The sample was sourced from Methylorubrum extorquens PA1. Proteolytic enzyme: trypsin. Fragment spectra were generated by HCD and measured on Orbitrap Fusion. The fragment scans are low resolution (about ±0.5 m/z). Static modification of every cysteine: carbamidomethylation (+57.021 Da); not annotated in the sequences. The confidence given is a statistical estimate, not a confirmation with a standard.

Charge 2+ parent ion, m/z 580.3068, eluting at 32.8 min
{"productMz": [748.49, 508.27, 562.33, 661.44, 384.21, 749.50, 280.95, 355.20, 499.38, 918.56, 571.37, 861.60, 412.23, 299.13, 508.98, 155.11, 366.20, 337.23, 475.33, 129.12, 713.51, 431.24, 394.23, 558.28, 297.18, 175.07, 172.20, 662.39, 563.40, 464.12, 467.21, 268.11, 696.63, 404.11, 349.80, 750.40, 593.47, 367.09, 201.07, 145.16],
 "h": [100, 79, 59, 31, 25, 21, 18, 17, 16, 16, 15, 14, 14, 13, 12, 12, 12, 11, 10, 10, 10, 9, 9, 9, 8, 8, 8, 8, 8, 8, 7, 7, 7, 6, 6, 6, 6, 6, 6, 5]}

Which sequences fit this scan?
SGPGLSVSASAAR (very high, 99%)

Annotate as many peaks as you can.
145.16 (b2), 175.07 (y1), 299.13 (b4), 384.21 (a5), 394.23 (b5-H2O), 412.23 (b5), 431.24 (y9^2), 475.33 (y5), 499.38 (b6), 508.27 (y11^2), 562.33 (y6), 563.40 (y6 M+1), 571.37 (prec-H2O^2), 661.44 (y7), 662.39 (y7 M+1), 748.49 (y8), 749.50 (y8 M+1), 861.60 (y9), 918.56 (y10)

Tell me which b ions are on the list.
b2, b4, b5 and b6.

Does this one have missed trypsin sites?
Missed sites: 0.